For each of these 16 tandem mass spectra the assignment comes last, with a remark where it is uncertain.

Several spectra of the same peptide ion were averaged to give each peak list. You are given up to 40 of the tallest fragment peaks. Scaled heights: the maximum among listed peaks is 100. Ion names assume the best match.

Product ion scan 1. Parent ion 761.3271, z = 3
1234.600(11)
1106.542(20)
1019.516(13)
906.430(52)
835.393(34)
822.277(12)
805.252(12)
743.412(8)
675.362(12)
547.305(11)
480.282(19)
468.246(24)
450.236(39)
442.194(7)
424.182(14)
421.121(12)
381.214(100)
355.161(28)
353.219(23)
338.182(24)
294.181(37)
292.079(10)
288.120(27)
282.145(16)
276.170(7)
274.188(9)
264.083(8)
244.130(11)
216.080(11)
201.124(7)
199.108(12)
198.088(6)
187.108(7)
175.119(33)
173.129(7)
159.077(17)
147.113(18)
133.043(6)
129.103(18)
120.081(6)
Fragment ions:
mz,ion
175.119,y(1)+
274.188,y(2)+
547.305,y(4)+
675.362,y(5)+
338.182,y(5)++
835.393,y(6)+
906.430,y(7)+
1019.516,y(8)+
1106.542,y(9)+
1234.600,y(10)+
292.079,b(2)+
421.121,b(3)+
822.277,b(7)+
805.252,b(7)-NH3+
133.043,a(1)+
264.083,a(2)+
288.120,internal-SAE
355.161,internal-PEQ
442.194,internal-PEQS
Interpretation: C[Carbamidomethyl]MENSAEPEQSLAC[Carbamidomethyl]QC[Carbamidomethyl]LVR
Chance of being right: 99%
Other candidates: none
Chemical formula: C89H148N28O34S4; Backbone bonds with an ion: 12 of 18; Order taken from the database: C1-M2, N4-E7, P8-E9, C16-L17

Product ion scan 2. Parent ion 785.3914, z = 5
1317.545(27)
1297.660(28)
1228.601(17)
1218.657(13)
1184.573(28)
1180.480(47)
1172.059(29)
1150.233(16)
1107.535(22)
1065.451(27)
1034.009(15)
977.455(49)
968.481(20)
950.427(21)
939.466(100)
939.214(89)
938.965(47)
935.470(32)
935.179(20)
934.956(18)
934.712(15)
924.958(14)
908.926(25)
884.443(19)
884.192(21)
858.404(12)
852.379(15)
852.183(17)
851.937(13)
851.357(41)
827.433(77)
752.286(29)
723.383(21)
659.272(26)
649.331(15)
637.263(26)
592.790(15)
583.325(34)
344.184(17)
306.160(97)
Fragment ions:
mz,ion
306.160,y(2)+
637.263,y(5)+
752.286,y(6)+
851.357,y(7)+
950.427,y(8)+
1065.451,y(9)+
1180.480,y(10)+
1317.545,y(11)+
659.272,y(11)++
858.404,y(15)++
908.926,y(16)++
977.455,y(17)++
1034.009,y(18)++
1107.535,y(19)++
1172.059,y(20)++
1228.601,y(21)++
Interpretation: AVGYEGNAHVTIAALIEFIHTATLLHDDVVDESDMR
Chance of being right: 90%
Other candidates: none
Chemical formula: C172H268N46O57S; Backbone bonds with an ion: 15 of 35; Protein: Octaprenyl diphosphate synthase (ispB, P0AD57); Organism: Escherichia coli; Order taken from the database: A1-L15, A22-L25, E32-D34, M35-R36

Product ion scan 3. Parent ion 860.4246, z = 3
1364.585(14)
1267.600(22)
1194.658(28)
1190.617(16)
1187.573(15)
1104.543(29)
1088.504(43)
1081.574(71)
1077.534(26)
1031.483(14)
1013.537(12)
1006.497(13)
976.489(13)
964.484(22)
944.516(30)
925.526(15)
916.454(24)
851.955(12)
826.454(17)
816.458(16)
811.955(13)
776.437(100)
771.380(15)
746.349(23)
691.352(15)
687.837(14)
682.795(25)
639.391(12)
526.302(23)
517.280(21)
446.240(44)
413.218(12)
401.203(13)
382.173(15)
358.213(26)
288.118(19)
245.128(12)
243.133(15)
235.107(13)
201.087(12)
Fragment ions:
mz,ion
446.240,y(4)+
517.280,y(5)+
746.349,y(7)+
916.454,y(9)+
1031.483,y(10)+
1088.504,y(11)+
1187.573,y(12)+
401.203,b(4)+
964.484,b(9)+
Interpretation: AVTELNQHAPLAM[Oxidation]VGDGINDAPAMK
Chance of being right: 90%
Other candidates: none
Chemical formula: C109H179N31O37S2; Backbone bonds with an ion: 9 of 24; Protein: Zinc/cadmium/lead-transporting P-type ATPase (zntA, P37617); Organism: Escherichia coli; Order taken from the database: A1-E4, L5-A9, P10-M13, G17-I18, N19-D20, P22-K25

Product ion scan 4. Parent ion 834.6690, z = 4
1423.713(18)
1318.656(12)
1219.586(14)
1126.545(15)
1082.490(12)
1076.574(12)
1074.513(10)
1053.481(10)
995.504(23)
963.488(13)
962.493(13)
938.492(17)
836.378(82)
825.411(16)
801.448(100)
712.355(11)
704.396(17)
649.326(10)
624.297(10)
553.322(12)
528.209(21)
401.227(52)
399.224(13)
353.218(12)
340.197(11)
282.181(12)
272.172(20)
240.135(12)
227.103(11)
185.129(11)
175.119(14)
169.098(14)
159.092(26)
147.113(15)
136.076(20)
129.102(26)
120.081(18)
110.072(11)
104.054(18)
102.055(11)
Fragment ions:
mz,ion
147.113,y(1)+
704.396,y(7)+
801.448,y(8)+
401.227,y(8)++
169.098,b(2)+
282.181,b(3)+
353.218,b(4)+
825.411,b(9)+
938.492,b(10)+
129.102,y(1)-H2O+
1126.545,y(20)-NH3++
340.197,internal-PNK
528.209,internal-PEWD
102.055,E immonium
159.092,W immonium
Interpretation: APLANN[Deamidated]GSVLEQSTPNKWPEWDVPGGQLTTK
Chance of being right: 75%
Other candidates: APLAN[Deamidated]NGSVLEQSTPNKWPEWDVPGGQLTTK - 10%
Protein: Glucose-1-phosphatase (agp, P19926); Organism: Escherichia coli

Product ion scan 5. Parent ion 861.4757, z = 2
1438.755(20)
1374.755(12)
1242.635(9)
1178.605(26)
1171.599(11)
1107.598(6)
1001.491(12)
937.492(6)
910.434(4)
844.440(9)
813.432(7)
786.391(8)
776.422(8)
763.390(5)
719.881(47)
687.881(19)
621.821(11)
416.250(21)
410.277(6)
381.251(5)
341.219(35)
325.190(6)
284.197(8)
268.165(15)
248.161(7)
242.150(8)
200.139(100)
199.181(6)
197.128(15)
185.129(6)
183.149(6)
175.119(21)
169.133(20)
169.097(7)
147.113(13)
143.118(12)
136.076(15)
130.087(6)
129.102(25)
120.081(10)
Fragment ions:
mz,ion
147.113,y(1)+
248.161,y(2)+
416.250,y(4)+
813.432,y(7)+
1001.491,y(9)+
1171.599,y(11)+
1242.635,y(12)+
621.821,y(12)++
1438.755,y(14)+
719.881,y(14)++
776.422,y(15)++
284.197,b(3)+
381.251,b(4)+
129.102,y(1)-H2O+
130.087,y(1)-NH3+
937.492,y(9)-CH4SO+
1107.598,y(11)-CH4SO+
1374.755,y(14)-CH4SO+
687.881,y(14)-CH4SO++
143.118,a(2)+
242.150,internal-AGL
268.165,internal-PVA
325.190,internal-PVAG
341.219,internal-VAGL
Interpretation: AVIPVAGLGMHM[Oxidation]LPATK
Chance of being right: 95%
Other candidates: none
Chemical formula: C77H132N20O20S2; Backbone bonds with an ion: 10 of 16; Protein: UTP--glucose-1-phosphate uridylyltransferase (galF, P0AAB6); Organism: Escherichia coli; Order taken from the database: A1-V2, G7-L8, G9-M10, H11-L13, P14-A15

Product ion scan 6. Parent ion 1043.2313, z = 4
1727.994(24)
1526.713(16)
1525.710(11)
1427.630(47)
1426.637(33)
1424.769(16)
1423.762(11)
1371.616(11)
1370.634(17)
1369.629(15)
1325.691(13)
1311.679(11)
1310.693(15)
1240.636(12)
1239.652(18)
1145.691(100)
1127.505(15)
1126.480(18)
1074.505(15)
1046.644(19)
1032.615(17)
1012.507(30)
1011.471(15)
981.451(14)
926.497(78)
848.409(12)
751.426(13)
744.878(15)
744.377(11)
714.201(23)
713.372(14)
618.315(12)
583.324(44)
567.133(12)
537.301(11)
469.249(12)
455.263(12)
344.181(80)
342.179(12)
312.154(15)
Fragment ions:
mz,ion
469.249,y(4)+
713.372,y(6)+
1012.507,y(9)+
1239.652,y(11)+
1310.693,y(12)+
1423.762,y(13)+
1240.636,y(11)+ 13C
1311.679,y(12)+ 13C
1424.769,y(13)+ 13C
Interpretation: C[Carbamidomethyl]M[Oxidation]DQFPVDVYQGGAGTSVNM[Oxidation]NTNEVLANIGLELMGHQK
Chance of being right: 60%
Other candidates: none

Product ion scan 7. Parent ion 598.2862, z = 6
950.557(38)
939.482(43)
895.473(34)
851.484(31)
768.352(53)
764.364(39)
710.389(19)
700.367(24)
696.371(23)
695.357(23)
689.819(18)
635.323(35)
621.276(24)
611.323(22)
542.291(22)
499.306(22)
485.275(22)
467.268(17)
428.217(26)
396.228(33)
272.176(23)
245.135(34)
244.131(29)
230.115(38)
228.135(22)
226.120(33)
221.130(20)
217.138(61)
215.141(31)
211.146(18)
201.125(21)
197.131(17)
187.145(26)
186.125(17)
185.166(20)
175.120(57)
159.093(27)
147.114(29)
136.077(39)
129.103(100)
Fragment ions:
mz,ion
175.120,y(1)+
244.131,b(2)+
226.120,b(2)-H2O+
136.077,Y immonium
Interpretation: DKHMTADAAAHEVIEGQASALEELDDEYLKER
Chance of being right: 60%
Other candidates: none

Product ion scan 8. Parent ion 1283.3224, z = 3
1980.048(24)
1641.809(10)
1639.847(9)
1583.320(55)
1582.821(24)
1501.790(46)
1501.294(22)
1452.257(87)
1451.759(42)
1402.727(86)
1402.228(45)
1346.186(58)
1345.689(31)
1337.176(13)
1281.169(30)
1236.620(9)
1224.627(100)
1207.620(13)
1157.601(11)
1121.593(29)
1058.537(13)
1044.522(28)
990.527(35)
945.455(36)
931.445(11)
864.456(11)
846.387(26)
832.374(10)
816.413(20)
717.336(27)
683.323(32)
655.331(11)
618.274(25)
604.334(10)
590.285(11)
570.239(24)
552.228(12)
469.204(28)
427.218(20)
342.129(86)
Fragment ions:
mz,ion
864.456,y(8)+
1121.593,y(10)+
1236.620,y(11)+
1641.809,y(14)+
1980.048,y(17)+
990.527,y(17)++
1346.186,y(24)++
1402.727,y(25)++
1452.257,y(26)++
1501.790,y(27)++
1583.320,y(28)++
1639.847,y(29)++
570.239,b(5)+
683.323,b(6)+
846.387,b(7)+
945.455,b(8)+
1044.522,b(9)+
1157.601,b(10)+
1337.176,y(24)-H2O++
552.228,b(5)-H2O+
655.331,a(6)+
342.129,internal-PED
618.274,internal-PEDIY
717.336,internal-PEDIYV
Interpretation: DLPEDIYVVIEIPAN[Deamidated]ADPIKYEIDKESGALFVDR
Chance of being right: 90%
Other candidates: none
Chemical formula: C175H271N39O58; Backbone bonds with an ion: 11 of 33; Protein: Inorganic pyrophosphatase (ppa, P0A7A9); Organism: Escherichia coli; Order taken from the database: D1-D5, E11-D17, P18-K20, Y21-I23, K25-E26, S27-R34

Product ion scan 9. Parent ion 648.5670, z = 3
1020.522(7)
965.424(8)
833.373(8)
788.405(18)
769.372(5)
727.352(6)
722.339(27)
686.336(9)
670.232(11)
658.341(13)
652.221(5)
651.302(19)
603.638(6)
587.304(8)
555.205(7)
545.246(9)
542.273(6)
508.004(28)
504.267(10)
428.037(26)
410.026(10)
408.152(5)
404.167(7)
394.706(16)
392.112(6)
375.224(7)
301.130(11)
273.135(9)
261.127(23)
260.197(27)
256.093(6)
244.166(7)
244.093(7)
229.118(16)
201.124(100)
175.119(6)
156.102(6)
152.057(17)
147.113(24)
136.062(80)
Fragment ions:
mz,ion
147.113,y(1)+
260.197,y(2)+
375.224,y(3)+
504.267,y(4)+
651.302,y(5)+
722.339,y(6)+
965.424,y(8)+
229.118,b(2)+
587.304,y(5)-CH4SO+
658.341,y(6)-CH4SO+
833.373,y(7)-NH3+
201.124,a(2)+
392.112,internal-M[Oxidation]ED
Interpretation: DIGS[Phospho]ES[Phospho]TEDQAM[Oxidation]EDIK
Chance of being right: 45%
Other candidates: DIGSES[Phospho]T[Phospho]EDQAM[Oxidation]EDIK - 25%; DIGS[Phospho]EST[Phospho]EDQAM[Oxidation]EDIK - 25%

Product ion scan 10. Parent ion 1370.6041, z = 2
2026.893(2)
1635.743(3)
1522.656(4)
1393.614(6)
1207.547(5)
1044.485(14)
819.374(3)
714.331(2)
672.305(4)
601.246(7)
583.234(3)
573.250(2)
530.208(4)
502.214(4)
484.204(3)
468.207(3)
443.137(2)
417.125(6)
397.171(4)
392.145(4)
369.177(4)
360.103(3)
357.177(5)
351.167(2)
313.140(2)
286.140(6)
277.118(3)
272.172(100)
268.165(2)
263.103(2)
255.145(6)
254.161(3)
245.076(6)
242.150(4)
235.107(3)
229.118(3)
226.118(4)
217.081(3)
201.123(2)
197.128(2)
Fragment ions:
mz,ion
272.172,y(2)+
672.305,y(6)+
819.374,y(7)+
1044.485,y(9)+
1207.547,y(10)+
1393.614,y(12)+
1522.656,y(13)+
1635.743,y(14)+
2026.893,y(17)+
245.076,b(2)+
360.103,b(3)+
417.125,b(4)+
530.208,b(5)+
601.246,b(6)+
714.331,b(7)+
254.161,y(2)-H2O+
255.145,y(2)-NH3+
583.234,b(6)-H2O+
217.081,a(2)+
502.214,a(5)+
573.250,a(6)+
201.123,internal-ID-CO
226.118,internal-PQ
229.118,internal-ID
235.107,internal-DF-CO
242.150,internal-GLA
263.103,internal-DF
277.118,internal-FE
286.140,internal-DGL
357.177,internal-DGLA
392.145,internal-DFE
Interpretation: DEDGLAIDFEIEGEYPQFGNNDPR
Chance of being right: 99%
Other candidates: none
Chemical formula: C119H170N30O45; Backbone bonds with an ion: 14 of 23; Protein: Formate acetyltransferase 1 (pflB, P09373); Organism: Escherichia coli; Order taken from the database: D1-E2, D8-E10, G13-E14, P16-Q17, G19-D22, P23-R24

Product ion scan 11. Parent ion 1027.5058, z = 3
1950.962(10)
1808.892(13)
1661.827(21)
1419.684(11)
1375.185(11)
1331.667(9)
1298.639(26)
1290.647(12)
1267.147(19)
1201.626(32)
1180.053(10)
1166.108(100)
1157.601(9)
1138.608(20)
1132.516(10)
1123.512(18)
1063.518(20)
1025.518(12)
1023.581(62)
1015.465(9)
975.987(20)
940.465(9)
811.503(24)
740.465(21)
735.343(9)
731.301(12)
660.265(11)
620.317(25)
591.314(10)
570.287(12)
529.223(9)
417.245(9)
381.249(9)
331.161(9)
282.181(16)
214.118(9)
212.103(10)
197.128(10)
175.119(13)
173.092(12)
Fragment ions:
mz,ion
175.119,y(1)+
620.317,y(5)+
735.343,y(6)+
1063.518,y(9)+
173.092,b(2)+
331.161,b(4)+
1157.601,y(22)-H2O++
212.103,b(3)-H2O+
529.223,b(6)-H2O+
660.265,b(7)-H2O+
731.301,b(8)-H2O+
282.181,internal-PAL
381.249,internal-PALV
Interpretation: ATGTSEMAPALVAAFGGKEN[Deamidated]ITNLDAC[Carbamidomethyl]ITR
Chance of being right: 60%
Other candidates: none

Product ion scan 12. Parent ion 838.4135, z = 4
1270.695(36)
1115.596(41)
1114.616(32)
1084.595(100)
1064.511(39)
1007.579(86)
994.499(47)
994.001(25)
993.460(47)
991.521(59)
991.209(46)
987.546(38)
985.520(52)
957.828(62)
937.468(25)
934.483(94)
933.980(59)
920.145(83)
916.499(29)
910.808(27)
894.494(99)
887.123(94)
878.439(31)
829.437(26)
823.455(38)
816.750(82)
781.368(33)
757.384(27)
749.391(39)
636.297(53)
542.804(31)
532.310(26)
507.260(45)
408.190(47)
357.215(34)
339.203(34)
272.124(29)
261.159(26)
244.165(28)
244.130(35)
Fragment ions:
mz,ion
408.190,y(4)+
507.260,y(5)+
636.297,y(6)+
749.391,y(7)+
878.439,y(8)+
993.460,y(9)+
1064.511,y(10)+
244.130,b(2)+
357.215,b(3)+
1115.596,b(10)+
937.468,b(17)++
994.001,b(18)++
339.203,b(3)-H2O+
985.520,b(18)-NH3++
994.499,b(18)++ 13C
Interpretation: DKLAAITDWTAENVHHAIQATADELEVGM[Oxidation]GK
Chance of being right: 90%
Other candidates: none
Chemical formula: C144H228N40O50S; Backbone bonds with an ion: 12 of 30; Protein: Glutamate--tRNA ligase (gltX, P04805); Organism: Escherichia coli; Order taken from the database: D1-K2, A4-T10, A11-A17, Q19-T21, G28-K31

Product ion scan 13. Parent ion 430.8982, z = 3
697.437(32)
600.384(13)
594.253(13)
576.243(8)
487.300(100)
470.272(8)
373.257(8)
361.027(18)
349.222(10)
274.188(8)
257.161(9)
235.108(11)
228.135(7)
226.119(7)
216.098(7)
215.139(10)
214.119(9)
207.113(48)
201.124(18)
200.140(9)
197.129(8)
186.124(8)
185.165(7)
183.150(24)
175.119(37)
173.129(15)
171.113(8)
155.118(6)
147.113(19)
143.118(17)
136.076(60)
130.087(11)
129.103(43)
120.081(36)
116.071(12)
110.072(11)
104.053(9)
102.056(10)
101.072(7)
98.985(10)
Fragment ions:
mz,ion
175.119,y(1)+
274.188,y(2)+
373.257,y(3)+
487.300,y(4)+
600.384,y(5)+
697.437,y(6)+
349.222,y(6)++
235.108,b(2)+
594.253,b(6)+
257.161,y(2)-NH3+
470.272,y(4)-NH3+
576.243,b(6)-H2O+
207.113,a(2)+
186.124,internal-NV-CO
200.140,internal-IN-CO
214.119,internal-NV
216.098,internal-TN
228.135,internal-IN
136.076,Y immonium
Interpretation: AYGSTNPINVVR
Chance of being right: 99%
Other candidates: none
Chemical formula: C56H91N17O18; Backbone bonds with an ion: 7 of 11; Protein: Small ribosomal subunit protein uS5 (rpsE, P0A7W1); Organism: Escherichia coli; Order taken from the database: A1-Y2, G3-N6

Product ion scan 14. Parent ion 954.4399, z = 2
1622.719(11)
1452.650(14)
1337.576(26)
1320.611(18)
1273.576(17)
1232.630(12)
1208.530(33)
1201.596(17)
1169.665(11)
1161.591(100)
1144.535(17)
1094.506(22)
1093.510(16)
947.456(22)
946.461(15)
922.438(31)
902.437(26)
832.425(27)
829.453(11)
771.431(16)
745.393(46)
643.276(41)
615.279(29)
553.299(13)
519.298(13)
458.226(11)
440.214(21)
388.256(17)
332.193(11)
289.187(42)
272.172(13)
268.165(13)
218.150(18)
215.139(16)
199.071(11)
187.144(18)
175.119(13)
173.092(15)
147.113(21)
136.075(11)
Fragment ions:
mz,ion
147.113,y(1)+
218.150,y(2)+
289.187,y(3)+
388.256,y(4)+
519.298,y(5)+
745.393,y(7)+
832.425,y(8)+
946.461,y(9)+
1093.510,y(10)+
1208.530,y(11)+
1337.576,y(12)+
1622.719,y(15)+
173.092,b(2)+
458.226,b(5)+
1144.535,y(11)-CH4SO+
1273.576,y(12)-CH4SO+
268.165,b(3)-H2O+
440.214,b(5)-H2O+
553.299,b(6)-H2O+
922.438,parent-CH4SO++
187.144,internal-TI-CO
215.139,internal-TI
1094.506,y(10)+ 13C
Interpretation: ATIDGLEN[Deamidated]M[Oxidation]NSPEMVAAK
Chance of being right: 65%
Other candidates: ATIDGLENM[Oxidation]N[Deamidated]SPEMVAAK - 35%
Protein: Small ribosomal subunit protein uS5 (rpsE, P0A7W1); Organism: Escherichia coli

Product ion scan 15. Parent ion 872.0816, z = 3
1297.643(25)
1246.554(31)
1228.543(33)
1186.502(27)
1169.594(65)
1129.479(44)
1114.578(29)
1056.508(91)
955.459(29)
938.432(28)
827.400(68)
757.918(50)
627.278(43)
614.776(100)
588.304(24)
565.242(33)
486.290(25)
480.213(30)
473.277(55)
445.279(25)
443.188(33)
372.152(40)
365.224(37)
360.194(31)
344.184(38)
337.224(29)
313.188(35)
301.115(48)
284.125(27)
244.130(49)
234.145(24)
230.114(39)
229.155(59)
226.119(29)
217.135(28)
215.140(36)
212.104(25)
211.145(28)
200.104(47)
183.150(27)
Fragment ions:
mz,ion
234.145,y(2)+
480.213,y(4)+
627.278,y(5)+
827.400,y(7)+
955.459,y(8)+
1056.508,y(9)+
1169.594,y(10)+
1297.643,y(11)+
301.115,b(3)+
938.432,y(8)-NH3+
1186.502,b(13)-H2O+
Interpretation: DANGINSN[Deamidated]ATSASLQLTQSIFDMSK
Chance of being right: 35%
Other candidates: DANGIN[Deamidated]SNATSASLQLTQSIFDMSK - 35%; DAN[Deamidated]GINSNATSASLQLTQSIFDMSK - 20%
Protein: Outer membrane protein TolC (tolC, P02930); Organism: Escherichia coli

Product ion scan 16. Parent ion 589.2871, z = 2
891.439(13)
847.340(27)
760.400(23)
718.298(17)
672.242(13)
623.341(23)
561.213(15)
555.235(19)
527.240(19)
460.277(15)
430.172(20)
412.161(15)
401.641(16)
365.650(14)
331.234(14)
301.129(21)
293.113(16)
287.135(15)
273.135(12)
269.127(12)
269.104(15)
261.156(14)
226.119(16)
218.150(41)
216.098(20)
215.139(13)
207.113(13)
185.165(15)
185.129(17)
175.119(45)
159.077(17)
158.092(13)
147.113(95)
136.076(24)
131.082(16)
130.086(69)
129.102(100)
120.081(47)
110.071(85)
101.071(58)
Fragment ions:
mz,ion
147.113,y(1)+
218.150,y(2)+
331.234,y(3)+
460.277,y(4)+
623.341,y(5)+
760.400,y(6)+
891.439,y(7)+
159.077,b(2)+
287.135,b(3)+
555.235,b(5)+
718.298,b(6)+
847.340,b(7)+
129.102,y(1)-H2O+
130.086,y(1)-NH3+
269.127,b(3)-H2O+
131.082,a(2)+
527.240,a(5)+
185.129,internal-LA
216.098,internal-SQ
269.104,internal-MH
273.135,internal-HY-CO
293.113,internal-YE
301.129,internal-HY
412.161,internal-HYE-H2O
430.172,internal-HYE
561.213,internal-MHYE
101.071,Q immonium
110.071,H immonium
136.076,Y immonium
Interpretation: ASQMHYELAK
Chance of being right: 99%
Other candidates: none
Chemical formula: C51H80N14O16S; Backbone bonds with an ion: 8 of 9; Protein: Lipopolysaccharide export system protein LptA (lptA, P0ADV1); Organism: Escherichia coli; Order taken from the database: A1-S2

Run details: Sample species: Escherichia coli. How were the ions fragmented? By HCD.